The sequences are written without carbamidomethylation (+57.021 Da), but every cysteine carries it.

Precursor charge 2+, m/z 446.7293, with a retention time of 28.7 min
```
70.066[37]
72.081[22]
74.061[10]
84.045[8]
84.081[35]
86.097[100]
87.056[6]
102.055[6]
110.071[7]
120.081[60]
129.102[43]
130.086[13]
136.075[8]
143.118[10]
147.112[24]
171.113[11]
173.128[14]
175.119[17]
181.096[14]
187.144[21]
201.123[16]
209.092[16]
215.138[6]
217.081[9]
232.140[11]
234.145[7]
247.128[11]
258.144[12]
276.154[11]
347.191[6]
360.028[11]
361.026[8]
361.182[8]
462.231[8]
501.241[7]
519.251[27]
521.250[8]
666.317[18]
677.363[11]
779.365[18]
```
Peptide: LGNNFAEK
Confidence: 0.99
PTMs: none; Formula: C39H61N11O13; Precursor mass error: -1.1 ppm; Share of listed intensity explained: 52%; Bonds covered: 5 of 7; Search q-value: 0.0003; Protein: Neuronal vesicle trafficking-associated protein 1 (Nsg1, Q62092); Order not fixed by the main ion series: N3-F5
Peak identities: imm(E-H2O) (84.045); imm(K-NH3) (84.081); imm(L/I) (86.097); imm(N) (87.056); imm(E) (102.055); imm(F) (120.081); y1-H2O (129.102); y1-NH3 (130.086); a2 (143.118); y1 (147.112); b2 (171.113); y2-H2O (258.144); y2 (276.154); y3 (347.191); y7 (779.365)

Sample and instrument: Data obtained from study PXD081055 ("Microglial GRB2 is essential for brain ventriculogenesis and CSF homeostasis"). Sample origin: Mus musculus. The sample: material: whole brain; genotype: microglia-specific Grb2 knockout (Cx3cr1-Cre Grb2 fl/fl); health: hydrocephalus. Enzyme used for proteolysis: trypsin. Fragmentation was carried out by HCD, with Q Exactive Plus as the instrument.